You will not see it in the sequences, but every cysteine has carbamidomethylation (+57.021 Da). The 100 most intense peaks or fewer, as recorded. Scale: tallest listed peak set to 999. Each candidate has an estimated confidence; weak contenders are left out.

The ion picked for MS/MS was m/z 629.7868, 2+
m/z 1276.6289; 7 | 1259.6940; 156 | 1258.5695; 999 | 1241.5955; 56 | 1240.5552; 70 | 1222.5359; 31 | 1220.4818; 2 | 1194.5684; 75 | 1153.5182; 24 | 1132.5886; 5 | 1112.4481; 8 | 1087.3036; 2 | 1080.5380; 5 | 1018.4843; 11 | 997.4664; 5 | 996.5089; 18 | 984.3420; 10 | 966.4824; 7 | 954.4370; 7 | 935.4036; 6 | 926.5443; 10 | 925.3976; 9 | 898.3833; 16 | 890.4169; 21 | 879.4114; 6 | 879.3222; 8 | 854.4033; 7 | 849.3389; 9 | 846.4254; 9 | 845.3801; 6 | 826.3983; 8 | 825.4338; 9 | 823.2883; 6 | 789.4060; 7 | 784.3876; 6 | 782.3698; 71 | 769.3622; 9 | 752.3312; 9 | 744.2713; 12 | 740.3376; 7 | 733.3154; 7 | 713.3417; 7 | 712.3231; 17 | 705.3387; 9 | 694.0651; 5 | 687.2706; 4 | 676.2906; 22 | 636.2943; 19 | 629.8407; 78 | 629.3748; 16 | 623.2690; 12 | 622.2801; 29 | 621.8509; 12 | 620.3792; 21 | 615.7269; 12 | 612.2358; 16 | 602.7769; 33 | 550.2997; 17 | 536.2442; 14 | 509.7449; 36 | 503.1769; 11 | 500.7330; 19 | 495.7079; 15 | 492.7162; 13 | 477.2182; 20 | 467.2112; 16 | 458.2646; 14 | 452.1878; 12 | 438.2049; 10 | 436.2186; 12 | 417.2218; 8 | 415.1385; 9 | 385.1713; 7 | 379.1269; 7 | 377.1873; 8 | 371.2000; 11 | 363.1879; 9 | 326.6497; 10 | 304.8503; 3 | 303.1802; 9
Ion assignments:
ion	m/z
y3 +TDK	363.1879
y7	782.3698
y8 +K(+86.04)	996.5089
b6	733.3154
b9 +YTD	1112.4481
y5-H2O	636.2943
prec	1258.5695
Proposed sequence: M(+15.99)DK(+86.04)AGQYTDK
Confidence: speculative
Also possible: n/a
Observed mass: 1257.559 Da

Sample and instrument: Material from Mus musculus was analysed. The digest was prepared with trypsin. Run on timsTOF Pro. Multiply charged fragments may be listed at their singly charged m/z, since the data were charge-deconvoluted.